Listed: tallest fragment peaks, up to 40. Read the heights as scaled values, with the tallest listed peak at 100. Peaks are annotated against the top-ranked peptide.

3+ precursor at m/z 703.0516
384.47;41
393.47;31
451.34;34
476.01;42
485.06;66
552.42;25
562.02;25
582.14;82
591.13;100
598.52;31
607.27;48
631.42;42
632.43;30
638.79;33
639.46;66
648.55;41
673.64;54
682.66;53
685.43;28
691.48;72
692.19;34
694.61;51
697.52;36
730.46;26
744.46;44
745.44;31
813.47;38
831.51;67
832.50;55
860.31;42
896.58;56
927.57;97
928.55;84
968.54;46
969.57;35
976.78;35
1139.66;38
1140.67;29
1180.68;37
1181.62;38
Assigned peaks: 591.13 [y10²⁺]; 927.57 [b5]; 831.51 [y7]; 485.06 [y8²⁺]; 682.66 [b9²⁺]; 968.54 [y8]; 744.46 [y6]; 860.31 [b12²⁺]; 631.42 [y5]; 813.47 [b4]; 1139.66 [b7]; 1180.68 [y10]; 969.57 [y8 iso1]; 638.79 [b8²⁺]; 1140.67 [b7 iso1]
Leading candidate: [TMTpro]-H[Oxidation]LEINPDHSIIETLR
Posterior probability: 70%

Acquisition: This one is from Homo sapiens. Cleaved with trypsin. Fragment spectra were generated by CID and measured on Orbitrap Fusion Lumos. Fragments were measured at unit resolution, so match them within 0.5 m/z.